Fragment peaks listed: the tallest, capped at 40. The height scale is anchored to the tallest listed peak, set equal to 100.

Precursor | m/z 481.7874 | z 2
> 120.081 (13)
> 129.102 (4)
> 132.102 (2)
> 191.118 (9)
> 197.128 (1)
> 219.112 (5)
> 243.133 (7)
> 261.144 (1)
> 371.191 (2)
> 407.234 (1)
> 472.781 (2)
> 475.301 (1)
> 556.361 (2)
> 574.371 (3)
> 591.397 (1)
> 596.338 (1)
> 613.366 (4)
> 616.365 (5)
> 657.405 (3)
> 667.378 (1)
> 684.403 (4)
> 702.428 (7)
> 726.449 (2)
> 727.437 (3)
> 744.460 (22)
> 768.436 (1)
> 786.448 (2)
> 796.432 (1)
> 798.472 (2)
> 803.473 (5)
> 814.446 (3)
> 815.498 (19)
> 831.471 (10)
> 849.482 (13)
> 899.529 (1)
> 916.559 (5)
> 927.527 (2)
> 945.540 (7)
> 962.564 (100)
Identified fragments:
132.10 y1
261.14 y2
616.37 y5
744.46 y6
815.50 y7
219.11 b2
475.30 b4
574.37 b5
702.43 b6
831.47 b7
243.13 y2-18
371.19 y3-18
726.45 y6-18
727.44 y6-17
798.47 y7-17
556.36 b5-18
814.45 b7-17
407.23 b7-18^2
191.12 a2
803.47 a7
472.78 prec-18^2
962.56 prec
120.08 imm(F)
Rank 1: FAKKVQEL [99%]
Mods: none; Elemental formula: C45H75N11O12; Theoretical neutral mass: 961.5597 Da; Precursor error: +0.6 ppm; Share of listed intensity explained: 81%; Bonds covered: 7 of 7; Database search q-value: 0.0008; Protein match: Exocyst complex component 5 (EXOC5, O00471); Location: 78-85; Taxon: Homo sapiens; Measured neutral mass: 961.560 Da

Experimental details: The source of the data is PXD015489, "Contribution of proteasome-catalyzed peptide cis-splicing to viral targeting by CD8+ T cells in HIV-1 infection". Sampled organism(s): Homo sapiens. Experimental condition: strain: C8166; material: T cell line cells; treatment: HIV-1 IIIB infection; extract: HLA class I-bound peptides (W6/32 immunoprecipitation). The peptides went into the measurement without being digested by a protease. The instrument used was Orbitrap Fusion Lumos.